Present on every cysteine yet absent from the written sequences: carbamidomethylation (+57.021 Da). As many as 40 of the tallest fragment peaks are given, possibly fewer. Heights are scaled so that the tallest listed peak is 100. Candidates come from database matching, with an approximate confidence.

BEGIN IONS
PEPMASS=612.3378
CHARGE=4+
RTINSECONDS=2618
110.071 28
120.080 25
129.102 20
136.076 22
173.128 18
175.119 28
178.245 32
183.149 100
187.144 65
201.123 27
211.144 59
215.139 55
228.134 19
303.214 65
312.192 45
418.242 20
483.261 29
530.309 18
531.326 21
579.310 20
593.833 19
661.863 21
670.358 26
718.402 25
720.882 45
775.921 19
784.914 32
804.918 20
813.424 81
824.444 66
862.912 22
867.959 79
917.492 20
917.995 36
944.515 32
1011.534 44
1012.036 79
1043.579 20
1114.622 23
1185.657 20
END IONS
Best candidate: PITLSTVSPDLHAAVGENLLDKR (99%)
Molecular formula: C107H180N30O35; Monoisotopic mass: 2445.3227 Da; Precursor error: -0.3 ppm; Share of listed intensity explained: 66%; Backbone bonds with an ion: 16 of 22; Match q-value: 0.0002; Residues the ladder does not order: P1-I2, L4-T6, G16-L19
Identified fragments:
- imm H, 110.071
- LS-28 internal, 173.128
- y1, 175.119
- a2, 183.149
- IT-28 internal, 187.144
- LS internal, 201.123
- b2, 211.144
- IT internal, 215.139
- NL internal, 228.134
- y2, 303.214
- b3, 312.192
- y3, 418.242
- y4, 531.326
- y12^2+, 661.863
- y13^2+, 718.402
- y14^2+, 775.921
- y15^2+, 824.444
- y16^2+, 867.959
- y17^2+, 917.492
- y17^2+ iso1, 917.995
- y8, 944.515
- b10, 1011.534
- y9, 1043.579
- y10, 1114.622
- y11, 1185.657

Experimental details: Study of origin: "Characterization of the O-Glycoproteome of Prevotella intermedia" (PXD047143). The sample comes from Prevotella intermedia ATCC 25611 = DSM 20706. Sample conditions: strain: ATCC 25611. Protease for the digest: trypsin. The data come from Orbitrap Fusion Lumos.